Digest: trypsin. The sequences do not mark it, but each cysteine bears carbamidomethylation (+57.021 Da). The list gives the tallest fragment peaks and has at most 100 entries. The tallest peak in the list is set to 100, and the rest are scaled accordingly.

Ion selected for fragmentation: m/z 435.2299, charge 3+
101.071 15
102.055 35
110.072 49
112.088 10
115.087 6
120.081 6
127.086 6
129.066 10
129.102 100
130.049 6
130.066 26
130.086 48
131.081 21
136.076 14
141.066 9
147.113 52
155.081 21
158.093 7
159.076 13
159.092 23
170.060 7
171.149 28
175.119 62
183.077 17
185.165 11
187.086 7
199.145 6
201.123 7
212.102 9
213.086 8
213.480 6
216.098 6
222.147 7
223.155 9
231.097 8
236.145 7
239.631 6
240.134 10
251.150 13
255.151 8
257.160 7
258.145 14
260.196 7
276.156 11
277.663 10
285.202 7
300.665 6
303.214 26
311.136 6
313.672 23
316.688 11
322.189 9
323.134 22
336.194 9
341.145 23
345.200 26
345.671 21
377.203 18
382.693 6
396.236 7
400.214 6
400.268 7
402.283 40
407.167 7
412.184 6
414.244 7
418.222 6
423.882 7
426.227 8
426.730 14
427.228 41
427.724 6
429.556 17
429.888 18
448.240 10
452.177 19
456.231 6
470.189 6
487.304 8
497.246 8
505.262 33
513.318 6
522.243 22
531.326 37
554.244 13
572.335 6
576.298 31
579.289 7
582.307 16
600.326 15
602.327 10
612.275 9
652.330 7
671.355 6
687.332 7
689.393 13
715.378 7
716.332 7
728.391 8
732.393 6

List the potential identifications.
RKWEQAGATEK - 99%

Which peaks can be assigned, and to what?
101.071 = immonium Q; 102.055 = immonium E; 112.088 = immonium R-NH3; 129.102 = y1-H2O; 130.086 = y1-NH3; 147.113 = y1; 159.092 = immonium W; 236.145 = b3++; 258.145 = y2-H2O; 276.156 = y2; 285.202 = b2; 300.665 = b4++; 377.203 = y3; 400.214 = b6++; 429.556 = prec-NH3+++; 429.888 = prec-NH3+++ 13C; 448.240 = y4; 505.262 = y5; 576.298 = y6; 579.289 = b10++; 600.326 = b4; 687.332 = y7-NH3; 728.391 = b5

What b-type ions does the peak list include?
b2, b3, b4, b5, b6 and b10.

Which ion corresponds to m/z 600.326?
m/z 600.326: b4, the first 4 residues (RKWE), charge 1+.

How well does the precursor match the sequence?
Referenced to the computed m/z of 435.2300, the error is -0.1 ppm.